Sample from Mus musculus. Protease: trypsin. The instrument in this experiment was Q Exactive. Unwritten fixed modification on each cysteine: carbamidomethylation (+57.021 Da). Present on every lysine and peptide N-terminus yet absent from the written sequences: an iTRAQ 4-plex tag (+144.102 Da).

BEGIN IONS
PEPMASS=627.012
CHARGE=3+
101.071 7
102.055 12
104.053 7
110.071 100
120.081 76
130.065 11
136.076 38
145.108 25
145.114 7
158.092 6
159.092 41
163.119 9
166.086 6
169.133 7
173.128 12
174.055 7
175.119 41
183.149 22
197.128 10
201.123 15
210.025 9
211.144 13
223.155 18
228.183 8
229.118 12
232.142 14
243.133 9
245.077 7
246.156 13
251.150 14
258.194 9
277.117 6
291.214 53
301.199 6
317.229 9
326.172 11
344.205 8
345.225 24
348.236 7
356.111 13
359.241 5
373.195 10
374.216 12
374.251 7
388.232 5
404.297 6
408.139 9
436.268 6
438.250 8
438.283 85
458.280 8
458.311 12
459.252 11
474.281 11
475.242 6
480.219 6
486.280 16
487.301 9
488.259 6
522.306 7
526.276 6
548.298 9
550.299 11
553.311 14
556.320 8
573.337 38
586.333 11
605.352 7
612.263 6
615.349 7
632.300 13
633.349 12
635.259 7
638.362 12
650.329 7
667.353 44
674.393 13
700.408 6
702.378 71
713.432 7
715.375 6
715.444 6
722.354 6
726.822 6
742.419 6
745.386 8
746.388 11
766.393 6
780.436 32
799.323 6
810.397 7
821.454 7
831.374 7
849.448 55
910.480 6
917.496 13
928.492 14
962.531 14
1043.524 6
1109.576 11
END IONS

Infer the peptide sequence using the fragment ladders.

Precursor (3+) at m/z 627.012: neutral mass 1878.014 Da.

From the C-terminus, the y series, with water plus one proton (19.018) as its origin:
y1 291.214: +272.196 = K(+144.10)
y2 438.283: +147.069 = F
y3 553.311: +115.028 = D
y4 667.353: +114.042 = N
y5 780.436: +113.083 = L/I
y6 917.496: +137.060 = H
Step from the final y ion to the whole peptide (MH+): 961.53 = a gap, left open

b series from the N-terminal end, starting value H+ (1.007):
b1 232.142: +231.135 = S with the terminal +144.10
b2 345.225: +113.083 = L/I
b3 458.311: +113.086 = L/I
b4 573.337: +115.026 = D
b5 702.378: +129.041 = E
b6 849.448: +147.070 = F
b7 962.531: +113.083 = L/I

It matches SIIDEFLHINDFK, which is 1878.013 Da by calculation. Telling L from I takes more than these masses.

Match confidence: 0.99
Explained peaks: 110.071 is imm. H; 438.283 is y2; 120.081 is imm. F; 702.378 is b5; 849.448 is b6; 291.214 is y1; 667.353 is y4; 573.337 is b4; 780.436 is y5; 145.108 is intact tag; 345.225 is b2; 223.155 is internal-LH-CO; 201.123 is internal-ID-CO; 251.150 is internal-LH; 553.311 is y3; 232.142 is b1; 962.531 is b7; 917.496 is y6; 458.311 is b3; 229.118 is internal-ID; 102.055 is imm. E; 459.252 is y6²⁺; 550.299 is b8²⁺; 317.229 is a2; 245.077 is internal-DE; 821.454 is a6; 650.329 is y4-NH3; 480.219 is internal-HIND; 277.117 is internal-EF